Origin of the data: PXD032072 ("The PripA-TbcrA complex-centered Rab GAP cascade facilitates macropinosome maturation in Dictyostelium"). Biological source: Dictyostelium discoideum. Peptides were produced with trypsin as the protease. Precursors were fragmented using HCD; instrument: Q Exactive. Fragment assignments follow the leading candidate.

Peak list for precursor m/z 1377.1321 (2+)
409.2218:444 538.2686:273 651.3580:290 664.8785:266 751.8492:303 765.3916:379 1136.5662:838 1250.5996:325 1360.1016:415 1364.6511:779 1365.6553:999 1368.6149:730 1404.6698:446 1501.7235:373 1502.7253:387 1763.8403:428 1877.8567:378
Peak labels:
1365.66  y12
1136.57  y10
1368.61  parent-NH3++
409.22  y3
1763.84  y15
1502.73  y13
765.39  y6
1877.86  y16
751.85  y13++
651.36  y5
538.27  y4
Best candidate: FESQQQQNNFHNN[+0.9840]GSNINLESFR
Assignment confidence: 0.40
Competing matches: FESQQQQNN[+0.9840]FHNNGSNINLESFR (0.20); FESQQQQNNFHN[+0.9840]NGSNINLESFR (0.15); FESQQQQN[+0.9840]NFHNNGSNINLESFR (0.10)
The doubt is over which residue is modified.
Source protein: PH domain-containing protein DDB_G0275795 (DDB_G0275795, Q1ZXL0)
Location: 460-482
Protein's organism: Dictyostelium discoideum
Precursor neutral mass: 2752.250 Da